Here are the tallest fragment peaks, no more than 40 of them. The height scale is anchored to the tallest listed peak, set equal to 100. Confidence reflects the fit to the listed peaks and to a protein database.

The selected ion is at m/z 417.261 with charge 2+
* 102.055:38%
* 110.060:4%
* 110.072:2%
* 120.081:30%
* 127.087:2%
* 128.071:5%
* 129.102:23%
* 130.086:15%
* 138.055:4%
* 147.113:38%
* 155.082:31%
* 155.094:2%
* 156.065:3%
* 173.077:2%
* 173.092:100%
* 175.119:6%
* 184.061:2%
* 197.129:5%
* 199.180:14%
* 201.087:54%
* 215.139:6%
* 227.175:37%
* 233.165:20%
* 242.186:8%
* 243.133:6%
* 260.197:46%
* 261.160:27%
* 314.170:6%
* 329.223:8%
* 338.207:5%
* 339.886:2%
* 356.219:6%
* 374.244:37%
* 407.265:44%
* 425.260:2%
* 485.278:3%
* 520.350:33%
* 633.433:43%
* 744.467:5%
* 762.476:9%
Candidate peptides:
1) AEILFLK [99%]
Modified residues: none; Elemental formula: C41H68N8O10; Monoisotopic mass: 832.5058 Da; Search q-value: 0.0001; Protein match: Rab GTPase-binding effector protein 1 (RABEP1, Q15276); Residues: 704-710; Measured neutral mass: 832.507 Da; Order not shown by the fragments: none
Fragment matches:
Imm-E 102.055
Imm-F 120.081
y1-H2O 129.102
y1-NH3 130.086
y1 147.113
a2 173.092
IL-CO internal 199.180
b2 201.087
EI-CO internal 215.139
IL internal 227.175
LF-CO internal 233.165
y2-H2O 242.186
EI internal 243.133
y2 260.197
LF internal 261.160
b3 314.170
EIL-H2O internal 338.207
EIL internal 356.219
ILF internal 374.244
y3 407.265
y4 520.350
y5 633.433
y6-H2O 744.467
y6 762.476

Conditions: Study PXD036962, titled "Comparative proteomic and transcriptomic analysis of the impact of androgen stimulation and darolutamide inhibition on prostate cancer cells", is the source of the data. The sample was taken from Homo sapiens. Sample conditions: strain: VCaP; material: prostate cancer cell line. The digesting enzyme was trypsin. The mass spectrometer used was Q Exactive Plus, with HCD as the fragmentation method.